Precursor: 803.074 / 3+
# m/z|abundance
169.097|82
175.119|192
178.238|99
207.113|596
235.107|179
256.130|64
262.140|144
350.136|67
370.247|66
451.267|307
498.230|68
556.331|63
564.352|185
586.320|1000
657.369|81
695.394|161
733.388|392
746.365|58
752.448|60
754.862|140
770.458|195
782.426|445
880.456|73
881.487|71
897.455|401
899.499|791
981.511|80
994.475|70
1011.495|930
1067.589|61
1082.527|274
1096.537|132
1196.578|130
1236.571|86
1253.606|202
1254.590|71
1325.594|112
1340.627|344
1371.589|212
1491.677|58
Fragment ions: 175.119 [y1 +R] | 451.267 [y3 +YL] | 564.352 [y4 +I] | 695.394 [y5 +M] | 782.426 [y6 +S] | 897.455 [y7 +D] | 1011.495 [y8 +N] | 1082.527 [y9 +A] | 1196.578 [y10 +N] | 1253.606 [y11 +G] | 1340.627 [y12 +S] | 754.862 [y14++ +PA] | 370.247 [b3 +KQI] | 556.331 [b4 +W] | 657.369 [b5 +T] | 770.458 [b6 +L] | 899.499 [b7 +E] | 1067.589 [b9 +PA] | 994.475 [y8-NH3] | 1236.571 [y11-NH3] | 1491.677 [y14-NH3] | 752.448 [b6-H2O] | 881.487 [b7-H2O] | 169.097 [int. PA] | 256.130 [int. PAS] | 498.230 [int. PASGNA]
Proposed peptides: {"KQIWTLEPASGNANDSMIYLR": "99%"}
Monoisotopic mass: 2406.2002 Da | Backbone bonds with an ion: 16 of 20 | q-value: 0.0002 | Measured neutral mass: 2406.200 Da

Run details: Species listed for the study: Spodoptera frugiperda and Trichoplusia ni. The protein sample was treated with trypsin for digestion. Charge deconvolution was applied to those fragments whose charge was readable.